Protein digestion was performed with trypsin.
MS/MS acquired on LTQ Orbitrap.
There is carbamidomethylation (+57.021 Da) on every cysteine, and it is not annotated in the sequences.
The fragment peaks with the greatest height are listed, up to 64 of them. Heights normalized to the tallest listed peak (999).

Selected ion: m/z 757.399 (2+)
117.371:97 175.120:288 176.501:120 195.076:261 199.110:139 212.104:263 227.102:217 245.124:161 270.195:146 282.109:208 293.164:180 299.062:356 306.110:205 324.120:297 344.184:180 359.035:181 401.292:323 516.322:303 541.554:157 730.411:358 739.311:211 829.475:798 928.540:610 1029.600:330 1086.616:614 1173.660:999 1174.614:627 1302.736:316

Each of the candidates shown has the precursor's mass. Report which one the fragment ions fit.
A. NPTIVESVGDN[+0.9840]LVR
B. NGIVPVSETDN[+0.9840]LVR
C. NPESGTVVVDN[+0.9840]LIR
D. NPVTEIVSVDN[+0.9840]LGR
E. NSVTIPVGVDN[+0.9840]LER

(C)

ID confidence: 98%
Annotation: 175.120 is y1, 401.292 is y3, 516.322 is y4, 730.411 is y6, 829.475 is y7, 928.540 is y8, 1029.600 is y9, 1086.616 is y10, 1173.660 is y11, 212.104 is b2, 270.195 is y2-H2O, 195.076 is b2-NH3, 324.120 is b3-NH3, 199.110 is internal-PE-CO, 227.102 is internal-PE